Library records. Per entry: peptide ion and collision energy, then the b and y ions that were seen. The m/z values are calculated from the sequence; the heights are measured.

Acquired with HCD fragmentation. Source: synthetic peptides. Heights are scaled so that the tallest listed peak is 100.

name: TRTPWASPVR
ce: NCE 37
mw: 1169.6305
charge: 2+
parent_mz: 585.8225
peaks:
  175.119: 100  # y1
  258.156: 20  # b2
  359.204: 11  # b3
  371.240: 14  # y3
  406.724: 19  # y7^2+
  457.248: 5  # y8^2+
  458.272: 6  # y4
  529.309: 24  # y5
  535.299: 6  # y9^2+
  642.336: 5  # b5
  713.373: 11  # b6
  715.389: 20  # y6
  800.405: 29  # b7
  812.441: 84  # y7
  913.489: 39  # y8
  996.526: 14  # b9

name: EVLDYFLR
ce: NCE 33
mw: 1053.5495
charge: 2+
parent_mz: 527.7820
peaks:
  175.119: 18  # y1
  229.118: 34  # b2
  288.203: 13  # y2
  299.671: 1  # y4^2+
  435.271: 30  # y3
  598.335: 77  # y4
  713.362: 100  # y5
  826.446: 92  # y6
  925.514: 3  # y7

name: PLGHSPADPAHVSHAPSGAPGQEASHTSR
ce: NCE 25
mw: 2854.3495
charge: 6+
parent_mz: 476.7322
peaks:
  211.144: 3  # b2
  246.632: 3  # b5^2+
  262.151: 2  # y2
  329.667: 8  # y6^2+
  357.172: 70  # y10^3+
  363.199: 3  # y3
  388.190: 19  # b8^2+
  405.224: 8  # b4
  458.218: 9  # y8^2+
  461.220: 34  # y14^3+
  468.565: 18  # b14^3+
  472.235: 3  # b10^2+
  486.728: 18  # y9^2+
  492.244: 18  # b15^3+
  500.258: 7  # y4
  535.255: 100  # y10^2+
  570.773: 3  # y11^2+
  572.613: 28  # b18^3+
  587.290: 12  # y5
  590.299: 3  # b12^2+
  592.619: 3  # y18^3+
  596.292: 19  # b19^3+
  599.284: 4  # y12^2+
  642.800: 9  # y13^2+
  658.327: 4  # y6
  691.326: 14  # y14^2+
  702.344: 11  # b14^2+
  737.863: 16  # b15^2+
  775.373: 8  # b8
  787.369: 8  # y7

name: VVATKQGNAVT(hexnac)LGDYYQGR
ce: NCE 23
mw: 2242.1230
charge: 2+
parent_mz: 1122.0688
peaks:
  175.119: 3  # y1
  199.144: 7  # b2
  232.140: 21  # y2
  270.181: 5  # b3
  360.199: 18  # y3
  371.229: 30  # b4
  499.324: 33  # b5
  523.262: 8  # y4
  627.382: 56  # b6
  684.404: 14  # b7
  686.326: 100  # y5
  798.447: 15  # b8
  801.353: 14  # y6
  858.374: 61  # y7
  869.484: 20  # b9
  968.552: 59  # b10
  971.458: 35  # y8
  987.482: 13  # y16^2+
  1023.000: 14  # y17^2+
  1275.585: 30  # y9
  1374.654: 8  # y10
  1385.763: 5  # b12
  1445.691: 6  # y11
  1557.812: 12  # b14
  1616.755: 7  # y13
  1744.814: 7  # y14

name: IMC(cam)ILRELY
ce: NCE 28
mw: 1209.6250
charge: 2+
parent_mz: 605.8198
peaks:
  182.081: 17  # y1
  245.132: 19  # b2
  295.165: 4  # y2
  394.219: 1  # b6^2+
  405.162: 20  # b3
  458.741: 16  # b7^2+
  483.758: 9  # y7^2+
  515.283: 1  # b8^2+
  518.247: 3  # b4
  549.278: 6  # y8^2+
  580.309: 14  # y4
  693.393: 28  # y5
  787.432: 5  # b6
  806.477: 28  # y6
  916.474: 27  # b7
  966.508: 100  # y7
  1029.558: 17  # b8
  1097.548: 22  # y8

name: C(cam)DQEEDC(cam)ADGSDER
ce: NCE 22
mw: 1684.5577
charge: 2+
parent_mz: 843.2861
peaks:
  276.065: 27  # b2
  304.162: 27  # y2
  404.123: 74  # b3
  419.188: 21  # y3
  533.166: 76  # b4
  563.242: 60  # y5
  662.209: 53  # b5
  678.269: 56  # y6
  705.757: 59  # y12^2+
  749.306: 34  # y7
  777.236: 30  # b6
  909.337: 79  # y8
  1008.303: 18  # b8
  1024.364: 100  # y9
  1153.406: 35  # y10
  1282.449: 56  # y11

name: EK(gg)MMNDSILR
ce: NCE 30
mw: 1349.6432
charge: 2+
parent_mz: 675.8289
peaks:
  175.119: 14  # y1
  288.203: 12  # y2
  372.188: 13  # b2
  401.287: 5  # y3
  488.319: 21  # y4
  503.228: 9  # b3
  603.346: 18  # y5
  611.308: 10  # y9^2+
  717.389: 42  # y6
  848.429: 63  # y7
  979.470: 100  # y8

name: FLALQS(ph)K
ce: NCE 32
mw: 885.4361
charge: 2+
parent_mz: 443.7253
peaks:
  147.113: 100  # y1
  261.160: 95  # b2
  314.111: 26  # y2
  332.197: 21  # b3
  555.254: 21  # y4
  626.291: 95  # y5
  739.375: 11  # y6

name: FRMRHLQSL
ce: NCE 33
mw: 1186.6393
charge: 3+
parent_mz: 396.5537
peaks:
  110.071: 41  # H immonium
  132.102: 54  # y1
  219.134: 29  # y2
  296.163: 14  # b4^2+
  304.177: 6  # b2
  364.692: 100  # b5^2+
  421.234: 52  # b6^2+
  485.264: 66  # b7^2+
  528.780: 15  # b8^2+
  591.318: 28  # b4
  728.377: 6  # b5

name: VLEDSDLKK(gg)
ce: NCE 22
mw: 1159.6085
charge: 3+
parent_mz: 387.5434
peaks:
  213.160: 100  # b2
  251.671: 10  # y3^2+
  261.156: 24  # y1
  342.202: 8  # b3
  352.701: 9  # y5^2+
  389.251: 26  # y2
  410.214: 14  # y6^2+
  457.229: 9  # b4
  474.735: 35  # y7^2+
  502.335: 23  # y3
  531.277: 60  # y8^2+
  617.362: 26  # y4
  659.288: 12  # b6
  704.394: 51  # y5
  819.421: 81  # y6
  948.463: 19  # y7